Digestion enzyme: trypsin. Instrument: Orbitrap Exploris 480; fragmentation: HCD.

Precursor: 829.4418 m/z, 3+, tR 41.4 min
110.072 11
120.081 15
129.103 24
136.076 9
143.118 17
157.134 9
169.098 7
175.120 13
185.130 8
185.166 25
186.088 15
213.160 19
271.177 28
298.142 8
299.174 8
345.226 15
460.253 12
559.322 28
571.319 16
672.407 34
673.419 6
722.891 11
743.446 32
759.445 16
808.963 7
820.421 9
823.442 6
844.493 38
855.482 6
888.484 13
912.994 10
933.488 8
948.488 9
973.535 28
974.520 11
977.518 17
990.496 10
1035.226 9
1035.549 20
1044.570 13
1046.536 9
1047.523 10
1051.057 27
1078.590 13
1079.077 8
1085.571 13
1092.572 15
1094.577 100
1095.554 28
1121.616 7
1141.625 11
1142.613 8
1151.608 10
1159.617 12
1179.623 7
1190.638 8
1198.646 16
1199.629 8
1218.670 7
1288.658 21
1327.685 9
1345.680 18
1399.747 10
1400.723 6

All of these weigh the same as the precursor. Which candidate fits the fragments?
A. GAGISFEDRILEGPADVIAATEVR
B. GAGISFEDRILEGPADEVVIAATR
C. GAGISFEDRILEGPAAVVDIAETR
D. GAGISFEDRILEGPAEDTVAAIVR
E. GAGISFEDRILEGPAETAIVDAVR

E fits best.

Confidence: very high, 99%
Interpreted peaks:
120.081,Imm-F
157.134,int(AI-CO)
169.098,int(PA)
175.120,y1
185.130,int(AI)
185.166,int(IV-CO)
186.088,b3
213.160,int(IV)
271.177,a4
298.142,int(PAE)
299.174,b4
345.226,y3
460.253,y4
559.322,y5
571.319,y11^2
672.407,y6
743.446,y7
823.442,prec-H2O^3
844.493,y8
855.482,y16^2
912.994,y17^2
973.535,y9
977.518,y18^2
1044.570,y10
1046.536,b10
1051.057,y19^2
1085.571,y20-H2O^2
1094.577,y20^2
1141.625,y11
1159.617,b11
1179.623,y22^2
1198.646,y12
1288.658,b12
1327.685,y13
1345.680,b13